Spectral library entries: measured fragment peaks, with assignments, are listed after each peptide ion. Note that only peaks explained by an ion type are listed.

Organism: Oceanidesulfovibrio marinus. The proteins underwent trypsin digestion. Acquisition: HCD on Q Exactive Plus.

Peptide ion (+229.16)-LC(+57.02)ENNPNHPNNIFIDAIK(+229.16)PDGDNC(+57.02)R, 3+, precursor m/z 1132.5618
110.071	132	immonium H
175.119	94	y1
230.170	279	whole tag
315.259	54	a1
326.145	52	NNP internal
343.253	136	b1
449.192	679	y3
503.285	51	b2
595.791	105	y8^2
604.787	150	b8^2
621.240	999	y5
632.327	108	b3
687.853	916	y10^2
710.334	61	b10^2
745.366	51	y11^2
746.369	120	b4
767.356	145	b11^2
823.898	206	b12^2
833.319	504	y7
860.412	347	b5
875.442	67	y13^2
897.433	143	b13^2
953.975	76	b14^2
1011.487	158	b15^2
1047.010	85	b16^2
1071.508	231	b7
1094.553	391	y17^2
1126.559	131	prec-H2O^3
1126.886	661	prec-NH3^3
1163.080	61	y18^2
1180.569	96	a8
1190.577	133	y8
1208.566	381	b8
1268.635	120	y20^2
1282.177	221	b18^2
1303.665	56	y9
1374.695	173	y10
1388.215	259	b20^2
1474.241	118	b22^2
1489.728	91	y11
1602.803	49	y12
1749.877	88	y13
2021.966	129	b15
Confidence in the match: secure

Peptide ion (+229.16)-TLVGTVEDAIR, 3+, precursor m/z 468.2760
102.055	69	immonium E
141.066	59	GT-H2O internal
158.092	56	y1-NH3
159.076	43	GT internal
173.128	124	TV-CO internal
175.119	433	y1
183.113	27	TV-H2O internal
201.123	102	TV internal
229.118	69	VE internal
230.170	70	whole tag
245.077	23	ED internal
271.176	69	y2-NH3
288.202	129	y2
316.113	54	EDA internal
331.217	202	b1
342.216	79	y3-NH3
344.145	21	VED internal
351.692	25	y6^2
359.239	509	y3
416.306	71	a2
421.722	56	y8-H2O^2
426.290	35	b2-H2O
444.301	779	b2
457.239	33	y4-NH3
474.266	569	y4
515.375	58	a3
543.370	492	b3
585.299	139	y5-H2O
600.391	450	b4
603.309	999	y5
673.443	83	a5
683.428	306	b5-H2O
701.439	343	b5
702.377	208	y6
782.497	34	b6-H2O
800.505	28	b6
803.425	22	y7
842.435	72	y8-H2O
860.446	79	y8
Confidence in the match: secure

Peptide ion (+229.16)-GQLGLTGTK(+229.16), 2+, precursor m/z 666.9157
230.170	999	whole tag
287.190	211	b1
376.275	329	y1
387.255	121	a2
415.249	437	b2
477.323	100	y2
500.339	153	a3
528.333	232	b3
534.345	290	y3
585.355	240	b4
635.394	362	y4
657.909	230	prec-H2O^2
670.441	81	a5
698.439	255	b5
748.476	135	y5
799.486	106	b6
805.499	368	y6
918.582	233	y7
957.554	87	b8
1046.646	48	y8
Confidence in the match: secure

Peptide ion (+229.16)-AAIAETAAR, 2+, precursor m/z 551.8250
112.087	110	immonium R-NH3
158.092	216	y1-NH3
175.119	999	y1
229.129	131	y2-NH3
230.170	767	whole tag
273.212	137	a1
301.207	145	b1
372.243	136	b2
418.240	207	y4
485.328	116	b3
542.823	70	prec-H2O^2
556.366	84	b4
618.320	76	y6
685.408	199	b5
786.461	86	b6
802.439	133	y8
857.496	73	b7
928.534	90	b8
Confidence in the match: secure